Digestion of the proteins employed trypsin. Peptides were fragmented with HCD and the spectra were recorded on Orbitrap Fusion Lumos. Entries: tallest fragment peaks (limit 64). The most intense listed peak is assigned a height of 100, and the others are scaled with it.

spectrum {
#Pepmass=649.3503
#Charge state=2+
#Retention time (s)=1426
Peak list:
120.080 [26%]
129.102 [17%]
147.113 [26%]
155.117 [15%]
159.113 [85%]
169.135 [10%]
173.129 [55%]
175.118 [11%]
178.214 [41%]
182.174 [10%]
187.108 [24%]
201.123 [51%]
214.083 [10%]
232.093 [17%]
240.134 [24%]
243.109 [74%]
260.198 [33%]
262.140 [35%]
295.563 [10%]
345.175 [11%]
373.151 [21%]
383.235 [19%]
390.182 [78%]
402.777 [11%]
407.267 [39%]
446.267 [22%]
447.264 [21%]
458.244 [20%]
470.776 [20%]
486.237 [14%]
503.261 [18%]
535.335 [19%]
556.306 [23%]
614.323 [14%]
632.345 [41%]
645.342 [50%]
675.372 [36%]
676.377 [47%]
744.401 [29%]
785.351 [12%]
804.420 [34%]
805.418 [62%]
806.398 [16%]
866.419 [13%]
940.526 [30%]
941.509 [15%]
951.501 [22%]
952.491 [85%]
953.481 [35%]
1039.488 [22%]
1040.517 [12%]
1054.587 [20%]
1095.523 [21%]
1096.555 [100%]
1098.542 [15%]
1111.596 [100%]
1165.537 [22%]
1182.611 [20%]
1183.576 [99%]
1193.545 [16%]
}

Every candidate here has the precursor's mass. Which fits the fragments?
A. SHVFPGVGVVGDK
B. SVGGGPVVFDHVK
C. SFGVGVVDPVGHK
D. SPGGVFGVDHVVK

Candidate B. b and y ions matched to peaks: 2 for A, 9 for B, 1 for C and 1 for D.

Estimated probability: 99%
Identified fragments: y1 = 147.113 | y3 = 383.235 | y5 = 645.342 | y6 = 744.401 | y8 = 940.526 | y10 = 1054.587 | y11 = 1111.596 | y11++ = 556.306 | b2 = 187.108 | y1-H2O = 129.102 | a2 = 159.113 | imm(F) = 120.080